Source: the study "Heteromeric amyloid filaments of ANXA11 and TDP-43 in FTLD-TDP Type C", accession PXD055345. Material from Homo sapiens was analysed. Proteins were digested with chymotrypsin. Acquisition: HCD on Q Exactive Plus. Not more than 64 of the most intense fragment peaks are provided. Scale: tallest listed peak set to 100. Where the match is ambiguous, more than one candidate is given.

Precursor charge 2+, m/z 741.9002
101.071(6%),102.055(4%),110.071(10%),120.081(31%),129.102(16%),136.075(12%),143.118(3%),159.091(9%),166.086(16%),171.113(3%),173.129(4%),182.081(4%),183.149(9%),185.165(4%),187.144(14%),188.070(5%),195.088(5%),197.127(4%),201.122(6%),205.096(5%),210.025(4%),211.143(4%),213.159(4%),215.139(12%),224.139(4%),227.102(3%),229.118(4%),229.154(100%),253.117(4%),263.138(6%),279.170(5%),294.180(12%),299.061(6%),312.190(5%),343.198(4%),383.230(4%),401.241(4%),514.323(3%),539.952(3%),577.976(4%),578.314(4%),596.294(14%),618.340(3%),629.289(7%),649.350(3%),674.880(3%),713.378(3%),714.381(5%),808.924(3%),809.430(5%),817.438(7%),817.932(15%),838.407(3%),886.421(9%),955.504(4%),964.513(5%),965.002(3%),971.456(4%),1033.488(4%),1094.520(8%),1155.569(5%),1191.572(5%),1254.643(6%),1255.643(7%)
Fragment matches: 101.07 [imm. Q], 159.09 [imm. W], 211.14 [y2-H2O], 229.15 [y2], 838.41 [b7-H2O], 971.46 [b8], 1155.57 [b10], 1254.64 [b11], 1255.64 [b11 M+1]
Top hit: WNQLDKADIAVPL - toss-up, 45%; or another sequence or form - toss-up, 55%
Neutral mass: 1481.786 Da